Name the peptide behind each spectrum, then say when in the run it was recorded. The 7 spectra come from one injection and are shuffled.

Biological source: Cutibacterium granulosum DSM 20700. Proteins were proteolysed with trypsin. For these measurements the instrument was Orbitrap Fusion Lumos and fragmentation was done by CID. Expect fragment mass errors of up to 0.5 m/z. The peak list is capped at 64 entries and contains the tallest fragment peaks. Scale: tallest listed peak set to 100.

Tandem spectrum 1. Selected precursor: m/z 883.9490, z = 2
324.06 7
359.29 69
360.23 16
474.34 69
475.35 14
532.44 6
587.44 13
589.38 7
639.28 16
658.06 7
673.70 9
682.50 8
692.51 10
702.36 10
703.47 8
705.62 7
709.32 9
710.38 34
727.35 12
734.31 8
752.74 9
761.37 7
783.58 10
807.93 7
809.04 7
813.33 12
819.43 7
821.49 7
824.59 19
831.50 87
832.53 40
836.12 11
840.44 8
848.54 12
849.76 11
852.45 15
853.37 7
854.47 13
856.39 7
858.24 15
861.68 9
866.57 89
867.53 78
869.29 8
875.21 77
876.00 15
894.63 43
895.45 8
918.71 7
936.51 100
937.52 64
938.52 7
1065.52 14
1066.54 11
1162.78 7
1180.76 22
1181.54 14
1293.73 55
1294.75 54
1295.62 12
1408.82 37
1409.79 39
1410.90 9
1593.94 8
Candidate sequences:
1) VFSPRPHDEIDDLAR, high, 99%
Interpreted peaks:
- 359.29: y3
- 474.34: y4
- 589.38: y5
- 702.36: y6
- 831.50: y7
- 1180.76: y10
- 587.44: b5
- 821.49: b7
- 936.51: b8
- 1293.73: b11
- 1408.82: b12
- 918.71: b8-H2O
- 1065.52: b9 or y9-H2O
- 875.21: precursor-H2O²⁺
- 360.23: y3 M+1
- 475.35: y4 M+1
- 832.53: y7 M+1
- 937.52: b8 M+1
- 1294.75: b11 M+1
- 1409.79: b12 M+1
RT (min): 32.8

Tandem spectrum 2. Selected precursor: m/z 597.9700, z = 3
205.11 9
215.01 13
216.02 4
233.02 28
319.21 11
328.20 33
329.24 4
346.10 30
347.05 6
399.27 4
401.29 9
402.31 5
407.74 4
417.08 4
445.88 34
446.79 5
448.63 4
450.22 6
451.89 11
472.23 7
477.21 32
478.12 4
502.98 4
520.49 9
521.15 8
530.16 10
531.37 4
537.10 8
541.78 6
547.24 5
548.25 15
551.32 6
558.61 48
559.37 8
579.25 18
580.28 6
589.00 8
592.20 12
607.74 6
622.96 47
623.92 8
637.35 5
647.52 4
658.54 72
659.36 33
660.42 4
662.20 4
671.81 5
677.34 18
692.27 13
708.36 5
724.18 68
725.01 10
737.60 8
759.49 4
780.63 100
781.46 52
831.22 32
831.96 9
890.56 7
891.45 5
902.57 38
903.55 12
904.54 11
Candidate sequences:
1) MTLMAEGRPIIEMGSR, high, 99%
Interpreted peaks:
- 319.21: y3
- 450.22: y4
- 579.25: y5
- 692.27: y6
- 902.57: y8
- 451.89: y8²⁺
- 558.61: y10²⁺
- 622.96: y11²⁺
- 658.54: y12²⁺
- 724.18: y13²⁺
- 780.63: y14²⁺
- 831.22: y15²⁺
- 233.02: b2
- 346.10: b3
- 477.21: b4
- 548.25: b5
- 677.34: b6
- 445.88: b8²⁺
- 671.81: b12²⁺
- 737.60: b13²⁺
- 215.01: b2-H2O
- 328.20: b3-H2O
- 205.11: a2
- 530.16: b5-H2O or y9²⁺
- 592.20: precursor-H2O³⁺
- 478.12: b4 M+1
- 580.28: y5 M+1
- 903.55: y8 M+1
RT (min): 50.5

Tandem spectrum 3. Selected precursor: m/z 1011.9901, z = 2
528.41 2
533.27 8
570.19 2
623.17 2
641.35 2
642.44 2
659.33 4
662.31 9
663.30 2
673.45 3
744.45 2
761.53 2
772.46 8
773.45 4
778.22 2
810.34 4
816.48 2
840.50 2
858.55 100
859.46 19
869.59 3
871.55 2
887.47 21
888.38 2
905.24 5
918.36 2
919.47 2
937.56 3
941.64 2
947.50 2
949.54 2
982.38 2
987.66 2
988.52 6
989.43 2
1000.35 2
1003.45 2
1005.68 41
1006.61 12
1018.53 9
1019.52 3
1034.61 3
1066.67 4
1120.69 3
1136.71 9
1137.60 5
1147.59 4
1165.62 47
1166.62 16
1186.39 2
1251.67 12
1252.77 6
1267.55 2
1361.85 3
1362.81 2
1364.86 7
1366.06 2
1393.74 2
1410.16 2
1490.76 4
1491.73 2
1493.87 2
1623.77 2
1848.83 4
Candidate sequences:
1) AMVVEELDMFPVEC(+57.02)VVR, high, 99%
Interpreted peaks:
- 533.27: y4
- 662.31: y5
- 761.53: y6
- 858.55: y7
- 1005.68: y8
- 1136.71: y9
- 1251.67: y10
- 1364.86: y11
- 659.33: b6
- 772.46: b7
- 887.47: b8
- 1018.53: b9
- 1165.62: b10
- 1361.85: b12
- 1490.76: b13
- 1848.83: b16
- 840.50: y7-H2O
- 987.66: y8-H2O
- 988.52: y8-NH3
- 641.35: b6-H2O
- 869.59: b8-H2O
- 1147.59: b10-H2O
- 663.30: y5 M+1
- 773.45: b7 M+1
- 859.46: y7 M+1
- 888.38: b8 M+1
- 989.43: y8-NH3 M+1
- 1006.61: y8 M+1
- 1019.52: b9 M+1
- 1166.62: b10 M+1
- 1252.77: y10 M+1
- 1362.81: b12 M+1
- 1491.73: b13 M+1
RT (min): 73.8

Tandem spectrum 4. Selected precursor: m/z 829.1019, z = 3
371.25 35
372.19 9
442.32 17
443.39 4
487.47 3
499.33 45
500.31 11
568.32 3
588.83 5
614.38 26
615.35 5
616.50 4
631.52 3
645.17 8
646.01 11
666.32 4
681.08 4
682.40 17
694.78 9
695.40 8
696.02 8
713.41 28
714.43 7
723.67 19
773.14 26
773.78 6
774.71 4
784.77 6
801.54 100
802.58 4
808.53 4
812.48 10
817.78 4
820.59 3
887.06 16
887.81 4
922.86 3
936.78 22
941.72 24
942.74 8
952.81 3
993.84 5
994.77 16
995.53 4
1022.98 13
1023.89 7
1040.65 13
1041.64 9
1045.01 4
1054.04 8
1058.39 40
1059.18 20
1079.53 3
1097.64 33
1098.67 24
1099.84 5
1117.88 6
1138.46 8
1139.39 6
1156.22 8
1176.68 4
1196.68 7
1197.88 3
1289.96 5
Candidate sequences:
1) LHETSPTHAMALVGVDLVDGAPVR, high, 99%
Interpreted peaks:
- 371.25: y3
- 442.32: y4
- 499.33: y5
- 614.38: y6
- 713.41: y7
- 941.72: y9
- 1040.65: y10
- 1097.64: y11
- 1196.68: y12
- 568.32: b5
- 1176.68: b11
- 588.83: b11²⁺
- 645.17: b12²⁺
- 694.78: b13²⁺
- 723.67: b14²⁺
- 773.14: b15²⁺
- 887.06: b17²⁺
- 936.78: b18²⁺
- 1022.98: b20²⁺
- 1058.39: b21²⁺
- 1156.22: b23²⁺
- 808.53: y8-H2O
- 1079.53: y11-H2O
- 372.19: y3 M+1
- 443.39: y4 M+1
- 500.31: y5 M+1
- 615.35: y6 M+1
- 942.74: y9 M+1
- 1041.64: y10 M+1
- 1098.67: y11 M+1
RT (min): 55.4

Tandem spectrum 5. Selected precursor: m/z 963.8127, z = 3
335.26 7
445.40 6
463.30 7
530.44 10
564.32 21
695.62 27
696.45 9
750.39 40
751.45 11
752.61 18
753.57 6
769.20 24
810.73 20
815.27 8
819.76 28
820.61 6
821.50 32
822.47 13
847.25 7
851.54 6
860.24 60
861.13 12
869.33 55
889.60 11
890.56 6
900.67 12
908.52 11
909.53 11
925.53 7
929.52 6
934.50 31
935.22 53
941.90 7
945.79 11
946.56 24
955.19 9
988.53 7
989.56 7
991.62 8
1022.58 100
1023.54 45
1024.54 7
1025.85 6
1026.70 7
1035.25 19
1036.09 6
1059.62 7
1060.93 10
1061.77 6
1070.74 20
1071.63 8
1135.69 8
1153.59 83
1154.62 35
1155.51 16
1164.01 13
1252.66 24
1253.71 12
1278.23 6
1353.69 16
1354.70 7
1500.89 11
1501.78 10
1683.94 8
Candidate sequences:
1) ATIGGRPVHVASQDFTVMGGSAGETQSTK, high, 99%
Interpreted peaks:
- 335.26: y3
- 463.30: y4
- 564.32: y5
- 750.39: y7
- 821.50: y8
- 908.52: y9
- 1022.58: y11
- 1153.59: y12
- 1252.66: y13
- 1353.69: y14
- 1500.89: y15
- 752.61: b8
- 889.60: b9
- 988.53: b10
- 1059.62: b11
- 530.44: b11²⁺
- 695.62: b14²⁺
- 769.20: b15²⁺
- 819.76: b16²⁺
- 869.33: b17²⁺
- 934.50: b18²⁺
- 991.62: b20²⁺
- 1035.25: b21²⁺
- 1070.74: b22²⁺
- 1164.01: b24²⁺
- 1278.23: b26²⁺
- 810.73: b16-H2O²⁺
- 860.24: b17-H2O²⁺
- 925.53: b18-H2O²⁺
- 751.45: y7 M+1
- 753.57: b8 M+1
- 822.47: y8 M+1
- 1023.54: y11 M+1
- 1154.62: y12 M+1
- 1253.71: y13 M+1
- 1354.70: y14 M+1
- 1501.78: y15 M+1
RT (min): 36.9

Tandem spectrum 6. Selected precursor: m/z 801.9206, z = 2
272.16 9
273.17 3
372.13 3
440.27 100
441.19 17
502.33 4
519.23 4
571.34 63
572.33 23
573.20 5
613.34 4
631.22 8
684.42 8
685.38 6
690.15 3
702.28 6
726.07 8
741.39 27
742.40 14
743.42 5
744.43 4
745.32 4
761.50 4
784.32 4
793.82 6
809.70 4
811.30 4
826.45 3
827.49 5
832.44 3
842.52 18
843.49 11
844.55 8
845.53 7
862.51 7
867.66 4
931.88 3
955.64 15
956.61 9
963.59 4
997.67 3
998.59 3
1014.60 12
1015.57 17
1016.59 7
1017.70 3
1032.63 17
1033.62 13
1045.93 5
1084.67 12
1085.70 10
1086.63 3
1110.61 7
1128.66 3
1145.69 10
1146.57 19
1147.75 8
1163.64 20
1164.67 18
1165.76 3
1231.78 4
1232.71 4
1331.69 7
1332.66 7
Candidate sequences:
1) SLGNFELTGLMPAPR, high, 99%
Interpreted peaks:
- 272.16: y2
- 440.27: y4
- 571.34: y5
- 684.42: y6
- 741.39: y7
- 842.52: y8
- 955.64: y9
- 1084.67: y10
- 1231.78: y11
- 372.13: b4
- 519.23: b5
- 761.50: b7
- 862.51: b8
- 1032.63: b10
- 1163.64: b11
- 1331.69: b13
- 502.33: b5-NH3
- 631.22: b6-NH3
- 1014.60: b10-H2O
- 1015.57: b10-NH3
- 1145.69: b11-H2O
- 1146.57: b11-NH3
- 1232.71: a12
- 441.19: y4 M+1
- 572.33: y5 M+1
- 742.40: y7 M+1
- 843.49: y8 M+1
- 956.61: y9 M+1
- 1016.59: b10-NH3 M+1
- 1033.62: b10 M+1
- 1085.70: y10 M+1
- 1147.75: b11-NH3 M+1
- 1164.67: b11 M+1
- 1332.66: b13 M+1
RT (min): 67.4

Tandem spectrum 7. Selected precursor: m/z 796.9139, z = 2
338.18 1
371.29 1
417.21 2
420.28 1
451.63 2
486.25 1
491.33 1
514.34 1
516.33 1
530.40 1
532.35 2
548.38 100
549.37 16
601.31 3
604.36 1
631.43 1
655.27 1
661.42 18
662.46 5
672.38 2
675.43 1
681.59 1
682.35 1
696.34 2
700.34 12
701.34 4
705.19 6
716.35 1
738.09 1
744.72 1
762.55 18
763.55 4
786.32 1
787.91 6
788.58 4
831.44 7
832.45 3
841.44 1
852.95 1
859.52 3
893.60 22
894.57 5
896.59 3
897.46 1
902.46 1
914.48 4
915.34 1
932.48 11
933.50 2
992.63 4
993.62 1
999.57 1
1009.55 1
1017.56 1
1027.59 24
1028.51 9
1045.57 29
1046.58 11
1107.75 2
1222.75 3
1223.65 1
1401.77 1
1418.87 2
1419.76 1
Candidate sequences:
1) AIWDDVMTLPLYR, high, 99%
Interpreted peaks:
- 548.38: y4
- 661.42: y5
- 762.55: y6
- 893.60: y7
- 992.63: y8
- 1107.75: y9
- 1222.75: y10
- 705.19: y11²⁺
- 601.31: b5
- 700.34: b6
- 831.44: b7
- 932.48: b8
- 1045.57: b9
- 914.48: b8-H2O
- 1027.59: b9-H2O
- 672.38: a6
- 787.91: precursor-H2O²⁺
- 549.37: y4 M+1
- 662.46: y5 M+1
- 701.34: b6 M+1
- 763.55: y6 M+1
- 832.45: b7 M+1
- 894.57: y7 M+1
- 915.34: b8-H2O M+1
- 933.50: b8 M+1
- 993.62: y8 M+1
- 1028.51: b9-H2O M+1
- 1046.58: b9 M+1
- 1223.65: y10 M+1
RT (min): 76.6